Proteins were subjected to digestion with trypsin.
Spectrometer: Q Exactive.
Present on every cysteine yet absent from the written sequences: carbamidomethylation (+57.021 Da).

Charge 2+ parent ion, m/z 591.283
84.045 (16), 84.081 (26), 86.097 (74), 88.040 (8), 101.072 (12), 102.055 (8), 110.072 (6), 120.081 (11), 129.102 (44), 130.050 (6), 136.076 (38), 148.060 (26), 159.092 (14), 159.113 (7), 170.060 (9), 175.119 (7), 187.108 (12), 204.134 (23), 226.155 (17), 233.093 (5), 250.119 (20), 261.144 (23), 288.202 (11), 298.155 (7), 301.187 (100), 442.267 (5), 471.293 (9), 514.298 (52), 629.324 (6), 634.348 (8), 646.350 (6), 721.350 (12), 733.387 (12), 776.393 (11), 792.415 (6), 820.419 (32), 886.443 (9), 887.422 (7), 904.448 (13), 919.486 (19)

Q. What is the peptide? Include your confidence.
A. NYQFDPELR (prob. 99%)

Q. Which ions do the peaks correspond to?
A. {"Imm-L/I": 86.097, "y4": 514.298, "Imm-Y": 136.076, "a2": 250.119, "Imm-E-H2O": 84.045, "y7": 904.448, "Imm-Q": 101.072, "Imm-F": 120.081, "y6": 776.393, "y2": 288.202, "y7-H2O": 886.443, "Imm-E": 102.055, "Imm-D": 88.040, "y7-NH3": 887.422, "y1": 175.119, "y5": 629.324}

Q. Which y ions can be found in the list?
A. y1, y2, y4, y5, y6 and y7.

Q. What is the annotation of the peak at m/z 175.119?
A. That's y1 at m/z 175.119, in other words the last residue (R), charge 1+.

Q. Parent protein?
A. FAD synthase (FAD1, A0A1D8PED9), residues 48 to 56.